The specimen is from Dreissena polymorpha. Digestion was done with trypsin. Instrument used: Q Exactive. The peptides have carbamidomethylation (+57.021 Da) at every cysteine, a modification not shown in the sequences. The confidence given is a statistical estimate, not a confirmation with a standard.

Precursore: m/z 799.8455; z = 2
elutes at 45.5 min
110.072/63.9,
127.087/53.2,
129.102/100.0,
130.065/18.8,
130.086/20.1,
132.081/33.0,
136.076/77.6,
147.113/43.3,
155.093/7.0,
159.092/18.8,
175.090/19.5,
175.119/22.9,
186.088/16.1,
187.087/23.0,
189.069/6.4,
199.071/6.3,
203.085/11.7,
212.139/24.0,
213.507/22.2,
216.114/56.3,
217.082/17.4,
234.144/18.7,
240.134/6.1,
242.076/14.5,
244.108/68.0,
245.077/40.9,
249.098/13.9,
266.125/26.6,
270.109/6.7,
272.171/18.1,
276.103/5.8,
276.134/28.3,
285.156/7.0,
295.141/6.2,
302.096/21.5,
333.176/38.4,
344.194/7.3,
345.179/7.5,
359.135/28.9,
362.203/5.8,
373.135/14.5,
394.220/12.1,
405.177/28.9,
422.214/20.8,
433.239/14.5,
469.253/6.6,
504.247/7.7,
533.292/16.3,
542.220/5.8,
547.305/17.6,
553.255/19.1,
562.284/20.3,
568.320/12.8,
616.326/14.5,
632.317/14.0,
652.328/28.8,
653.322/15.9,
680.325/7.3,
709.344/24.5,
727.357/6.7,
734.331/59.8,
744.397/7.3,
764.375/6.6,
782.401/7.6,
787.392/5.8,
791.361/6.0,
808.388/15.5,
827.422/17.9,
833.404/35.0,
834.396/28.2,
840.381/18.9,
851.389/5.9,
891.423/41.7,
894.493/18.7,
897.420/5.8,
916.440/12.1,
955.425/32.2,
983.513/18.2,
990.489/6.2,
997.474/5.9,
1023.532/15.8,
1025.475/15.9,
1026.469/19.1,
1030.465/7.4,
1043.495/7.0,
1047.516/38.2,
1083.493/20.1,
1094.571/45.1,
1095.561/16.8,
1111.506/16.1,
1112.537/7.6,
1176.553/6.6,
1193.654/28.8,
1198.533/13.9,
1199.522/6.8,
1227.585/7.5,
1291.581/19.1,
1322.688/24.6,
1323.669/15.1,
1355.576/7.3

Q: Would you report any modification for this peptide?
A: Yes - oxidation on M7 and oxidation on M9.

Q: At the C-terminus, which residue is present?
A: Lysine, symbol K.

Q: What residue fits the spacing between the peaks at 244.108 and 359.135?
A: The spacing comes out at 115.027. That corresponds to aspartate (D), residue mass 115.027.

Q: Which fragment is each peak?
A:
147.11 y1 +K
333.18 y3 +GE
533.29 y5 +SL
680.33 y6 +M[Oxidation]
808.39 y7 +Q
955.43 y8 +M[Oxidation]
1111.51 y10 +GV
1355.58 y12 +DE
244.11 b2 +GW
359.14 b3 +D
129.10 y1-H2O
130.09 y1-NH3
616.33 y6-CH4SO
791.36 y7-NH3
891.42 y8-CH4SO
990.49 y9-CH4SO
1047.52 y10-CH4SO
1176.55 y11-CH4SO
1291.58 y12-CH4SO
216.11 a2
159.09 W immonium

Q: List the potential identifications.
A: GWDEGVM[Oxidation]QM[Oxidation]SLGEK
Assignment confidence: 0.99
Alternative assignments: none found

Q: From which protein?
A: peptidylprolyl isomerase (DPMN_176995, A0A9D4EAW6), residues 59 to 72 (other genes whose proteins hold it: 1).

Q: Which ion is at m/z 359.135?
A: That peak, m/z 359.135, is b3: the first 3 residues (GWD), charge 1+.